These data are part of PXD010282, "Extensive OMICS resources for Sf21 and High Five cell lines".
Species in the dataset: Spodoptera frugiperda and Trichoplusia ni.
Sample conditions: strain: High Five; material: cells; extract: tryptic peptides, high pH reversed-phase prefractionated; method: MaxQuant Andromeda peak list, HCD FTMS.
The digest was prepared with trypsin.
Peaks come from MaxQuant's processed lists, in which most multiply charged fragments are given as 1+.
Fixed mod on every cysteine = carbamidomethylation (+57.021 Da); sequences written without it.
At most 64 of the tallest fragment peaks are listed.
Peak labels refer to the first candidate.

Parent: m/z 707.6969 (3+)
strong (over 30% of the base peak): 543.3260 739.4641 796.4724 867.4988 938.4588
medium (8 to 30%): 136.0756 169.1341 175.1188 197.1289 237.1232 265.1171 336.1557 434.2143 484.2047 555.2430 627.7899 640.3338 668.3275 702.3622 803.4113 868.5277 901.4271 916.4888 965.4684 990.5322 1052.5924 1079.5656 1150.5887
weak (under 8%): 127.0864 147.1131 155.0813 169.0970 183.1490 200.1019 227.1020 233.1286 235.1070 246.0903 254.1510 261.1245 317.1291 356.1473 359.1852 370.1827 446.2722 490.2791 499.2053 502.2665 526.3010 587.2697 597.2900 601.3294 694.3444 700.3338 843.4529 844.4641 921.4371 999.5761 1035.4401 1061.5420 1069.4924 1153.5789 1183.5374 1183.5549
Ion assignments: 175.12 (y1 +R), 446.27 (y4 +SAL), 543.33 (y5 +P), 796.47 (y8 +GPV), 867.50 (y9 +A), 1052.59 (y11 +NA), 169.10 (b2 +AP), 555.24 (b5 +EEQ), 668.33 (b6 +I), 938.46 (b9 +AQA), 1069.49 (b10 +M), 1183.54 (b11 +N), 526.30 (y5-NH3), 921.44 (b9-NH3), 640.33 (a6), 127.09 (internal-GP-CO), 155.08 (internal-GP), 169.13 (internal-PV-CO), 197.13 (internal-PV), 200.10 (internal-AQ), 227.10 (internal-PE), 246.09 (internal-MN), 254.15 (internal-GPV), 317.13 (internal-AMN), 356.15 (internal-PEE), 484.20 (internal-PEEQ), 597.29 (internal-PEEQI)
Peptide: APEEQIAQAMNAAGPVPSALR
Reliability: 99%
PTMs: none
Elemental formula: C90H149N27O30S
Mass error: +0.2 ppm
Intensity explained: 54%
Precursor neutral mass: 2120.069 Da
Order taken from the database: A1-P2, E3-Q5, A7-A9, G14-V16, S18-L20